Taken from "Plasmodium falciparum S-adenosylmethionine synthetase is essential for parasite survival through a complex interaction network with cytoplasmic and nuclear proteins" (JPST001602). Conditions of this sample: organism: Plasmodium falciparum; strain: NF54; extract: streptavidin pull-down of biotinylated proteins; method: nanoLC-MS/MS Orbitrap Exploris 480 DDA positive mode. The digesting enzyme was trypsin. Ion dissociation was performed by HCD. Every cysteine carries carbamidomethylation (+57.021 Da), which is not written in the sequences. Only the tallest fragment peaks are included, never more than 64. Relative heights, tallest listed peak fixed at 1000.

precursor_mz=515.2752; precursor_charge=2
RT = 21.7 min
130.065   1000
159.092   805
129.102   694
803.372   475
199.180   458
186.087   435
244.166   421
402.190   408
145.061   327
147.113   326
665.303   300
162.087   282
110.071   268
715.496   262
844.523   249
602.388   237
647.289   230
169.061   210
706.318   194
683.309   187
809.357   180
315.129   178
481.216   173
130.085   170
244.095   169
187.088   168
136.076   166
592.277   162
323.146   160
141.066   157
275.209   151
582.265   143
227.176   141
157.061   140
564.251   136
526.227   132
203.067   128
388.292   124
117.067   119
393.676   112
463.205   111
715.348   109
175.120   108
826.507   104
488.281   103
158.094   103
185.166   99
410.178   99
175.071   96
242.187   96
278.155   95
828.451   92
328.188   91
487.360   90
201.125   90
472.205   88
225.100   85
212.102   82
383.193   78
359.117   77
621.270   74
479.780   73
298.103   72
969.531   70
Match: LLPNANEMK, probability 99%
Modifications: none | Explained intensity: 25% | Bonds covered: 5 of 8 | Neutral mass: 1028.536 Da | Order not fixed by the main ion series: A5-E7
Peaks accounted for:
| m/z | ion |
|---|---|
| 129.10 | y1-H2O |
| 130.09 | y1-NH3 |
| 147.11 | y1 |
| 199.18 | a2 |
| 227.18 | b2 |
| 278.16 | y2 |
| 393.68 | y7-NH3^2 |
| 402.19 | y7^2 |
| 592.28 | y5 |
| 706.32 | y6 |
| 803.37 | y7 |
Further peaks fit a co-eluting peptide: ANELDVLKK [z=2] - b2 186.09, y2 275.21, b3 315.13, y3 388.29, y4 487.36, y5 602.39